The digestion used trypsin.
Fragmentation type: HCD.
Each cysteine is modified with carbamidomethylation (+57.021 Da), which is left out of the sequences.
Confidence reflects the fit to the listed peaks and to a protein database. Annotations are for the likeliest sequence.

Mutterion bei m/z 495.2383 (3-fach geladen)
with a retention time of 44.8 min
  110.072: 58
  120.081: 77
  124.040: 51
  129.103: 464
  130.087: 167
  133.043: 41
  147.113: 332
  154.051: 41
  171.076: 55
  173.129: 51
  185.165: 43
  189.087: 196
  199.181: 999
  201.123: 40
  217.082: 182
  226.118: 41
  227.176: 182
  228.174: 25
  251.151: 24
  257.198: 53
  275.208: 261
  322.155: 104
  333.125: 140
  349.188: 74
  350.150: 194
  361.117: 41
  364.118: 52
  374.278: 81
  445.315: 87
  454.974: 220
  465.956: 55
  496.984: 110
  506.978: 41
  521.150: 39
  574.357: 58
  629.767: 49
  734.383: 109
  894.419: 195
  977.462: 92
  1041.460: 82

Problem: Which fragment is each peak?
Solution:
147.11 → y1 +K
275.21 → y2 +K
374.28 → y3 +V
445.32 → y4 +A
574.36 → y5 +E
734.38 → y6 +C
894.42 → y7 +C
1041.46 → y8 +M[Oxidation]
227.18 → b2 +LI
129.10 → y1-H2O
130.09 → y1-NH3
257.20 → y2-H2O
977.46 → y8-CH4SO
199.18 → a2
173.13 → int(IS-CO)
189.09 → int(SE-CO)
201.12 → int(IS)
217.08 → int(SE)
361.12 → int(CEA)
364.12 → int(SEM[Oxidation])
521.15 → int(CCEA)
133.04 → imm(C(cam))

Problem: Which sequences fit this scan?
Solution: {"LISEM[Oxidation]CCEAVKK": "99%"}

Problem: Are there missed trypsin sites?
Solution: Total missed: 1 (after K11).

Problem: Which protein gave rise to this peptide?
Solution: Nucleolar complex protein 3 homolog (NOC3L, Q8WTT2), residues 376 to 387.

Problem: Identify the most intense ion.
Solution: m/z 199.181 corresponds to a2, i.e. the first 2 residues (LI), charge 1+, minus CO.

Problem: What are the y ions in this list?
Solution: y1, y2, y3, y4, y5, y6, y7 and y8.